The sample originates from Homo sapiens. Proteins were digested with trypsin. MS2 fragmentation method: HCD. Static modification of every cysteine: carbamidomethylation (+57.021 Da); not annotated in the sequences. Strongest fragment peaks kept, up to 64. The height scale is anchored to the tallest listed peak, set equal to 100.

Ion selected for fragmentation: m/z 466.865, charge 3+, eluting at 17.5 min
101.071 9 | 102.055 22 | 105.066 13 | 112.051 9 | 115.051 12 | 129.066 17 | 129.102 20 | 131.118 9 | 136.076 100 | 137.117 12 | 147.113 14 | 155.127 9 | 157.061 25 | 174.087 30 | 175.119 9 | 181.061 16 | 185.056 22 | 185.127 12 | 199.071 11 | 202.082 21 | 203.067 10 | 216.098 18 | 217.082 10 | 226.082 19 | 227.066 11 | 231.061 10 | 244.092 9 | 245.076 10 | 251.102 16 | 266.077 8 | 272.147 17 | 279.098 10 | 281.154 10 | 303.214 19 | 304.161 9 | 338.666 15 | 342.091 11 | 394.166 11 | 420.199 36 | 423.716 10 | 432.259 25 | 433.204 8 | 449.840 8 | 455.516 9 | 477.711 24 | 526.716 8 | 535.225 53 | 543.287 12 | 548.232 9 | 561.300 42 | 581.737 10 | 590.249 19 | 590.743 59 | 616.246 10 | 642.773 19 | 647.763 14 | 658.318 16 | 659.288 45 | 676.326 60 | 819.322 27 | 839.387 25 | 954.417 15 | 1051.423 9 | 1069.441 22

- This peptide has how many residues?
  It contains 11 residues.

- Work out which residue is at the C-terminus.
  Lysine, K.

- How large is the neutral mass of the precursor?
  By the relation M = (m/z − 1.00728) × 3, M is 1397.573 Da.

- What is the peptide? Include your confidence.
  NSQDDYDEERK (secure, 99%)

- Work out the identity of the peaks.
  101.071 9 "imm. Q" | 102.055 22 "imm. E" | 105.066 13 "n/a" | 112.051 9 "n/a" | 115.051 12 "n/a" | 129.066 17 "n/a" | 129.102 20 "y1-H2O" | 131.118 9 "n/a" | 136.076 100 "imm. Y" | 137.117 12 "n/a" | 147.113 14 "y1" | 155.127 9 "n/a" | 157.061 25 "n/a" | 174.087 30 "a2" | 175.119 9 "n/a" | 181.061 16 "n/a" | 185.056 22 "b2-NH3" | 185.127 12 "n/a" | 199.071 11 "n/a" | 202.082 21 "b2" | 203.067 10 "int. DD-CO" | 216.098 18 "int. SQ" | 217.082 10 "int. DE-CO" | 226.082 19 "n/a" | 227.066 11 "int. DE-H2O" | 231.061 10 "int. DD" | 244.092 9 "int. QD" | 245.076 10 "int. DE" | 251.102 16 "int. DY-CO" | 266.077 8 "n/a" | 272.147 17 "y4-H2O++" | 279.098 10 "int. DY" | 281.154 10 "y4++" | 303.214 19 "y2" | 304.161 9 "n/a" | 338.666 15 "y5++" | 342.091 11 "n/a" | 394.166 11 "n/a" | 420.199 36 "y6++" | 423.716 10 "n/a" | 432.259 25 "y3" | 433.204 8 "n/a" | 449.840 8 "n/a" | 455.516 9 "n/a" | 477.711 24 "y7++" | 526.716 8 "y8-NH3++" | 535.225 53 "y8++" | 543.287 12 "y4-H2O" | 548.232 9 "n/a" | 561.300 42 "y4" | 581.737 10 "n/a" | 590.249 19 "y9-H2O++" | 590.743 59 "y9-NH3++" | 616.246 10 "n/a" | 642.773 19 "y10++" | 647.763 14 "n/a" | 658.318 16 "y5-H2O" | 659.288 45 "n/a" | 676.326 60 "y5" | 819.322 27 "n/a" | 839.387 25 "y6" | 954.417 15 "y7" | 1051.423 9 "y8-H2O" | 1069.441 22 "y8"

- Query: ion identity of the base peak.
  m/z 136.076, ion imm. Y, the immonium ion of tyrosine.

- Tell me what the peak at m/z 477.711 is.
  The peak at m/z 477.711 comes from y7++, that is, the last 7 residues (DYDEERK), charge 2+.